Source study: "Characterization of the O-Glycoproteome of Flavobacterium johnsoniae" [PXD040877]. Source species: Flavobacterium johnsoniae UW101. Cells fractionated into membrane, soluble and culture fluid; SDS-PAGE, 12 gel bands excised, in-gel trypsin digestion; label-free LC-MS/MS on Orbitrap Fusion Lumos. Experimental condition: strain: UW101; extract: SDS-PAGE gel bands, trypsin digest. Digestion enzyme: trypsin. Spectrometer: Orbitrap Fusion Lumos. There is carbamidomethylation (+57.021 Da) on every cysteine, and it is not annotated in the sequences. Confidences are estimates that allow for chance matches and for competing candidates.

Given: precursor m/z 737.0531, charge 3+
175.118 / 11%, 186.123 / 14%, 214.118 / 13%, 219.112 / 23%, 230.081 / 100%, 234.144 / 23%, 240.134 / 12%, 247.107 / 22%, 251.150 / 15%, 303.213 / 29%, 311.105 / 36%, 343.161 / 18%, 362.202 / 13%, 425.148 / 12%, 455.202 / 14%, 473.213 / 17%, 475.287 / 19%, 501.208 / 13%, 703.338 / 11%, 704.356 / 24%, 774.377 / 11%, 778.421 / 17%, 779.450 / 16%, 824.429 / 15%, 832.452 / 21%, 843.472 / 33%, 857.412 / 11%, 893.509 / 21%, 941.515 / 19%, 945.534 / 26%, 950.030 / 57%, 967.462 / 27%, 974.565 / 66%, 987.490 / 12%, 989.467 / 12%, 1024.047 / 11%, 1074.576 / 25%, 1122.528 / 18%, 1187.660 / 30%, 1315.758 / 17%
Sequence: YM(+15.99)NVELQKLELKNDIQSK
Posterior probability: 0.99
Modifications: oxidation on M2
Chemical formula: C96H161N25O32S
Theoretical neutral mass: 2208.1460 Da
Precursor mass error: -3.9 ppm
Backbone bonds with an ion: 12 of 17
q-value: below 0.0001
Organism: Flavobacterium johnsoniae
Observed mass: 2208.137 Da
Matched peaks:
y2	234.144
y3	362.202
y4	475.287
y6	704.356
y7	832.452
y8	945.534
y9	1074.576
y10	1187.660
y11	1315.758
y14^2+	843.472
y16^2+	950.030
b2	311.105
b3	425.148
y16-NH3^2+	941.515
b2-CH4SO	247.107
int NVE	343.161
Another precursor seems to contribute: EAYHPILYLNNK (2+, m/z 737.89): b4 501.208, b7 824.429, y8 974.565, b8 987.490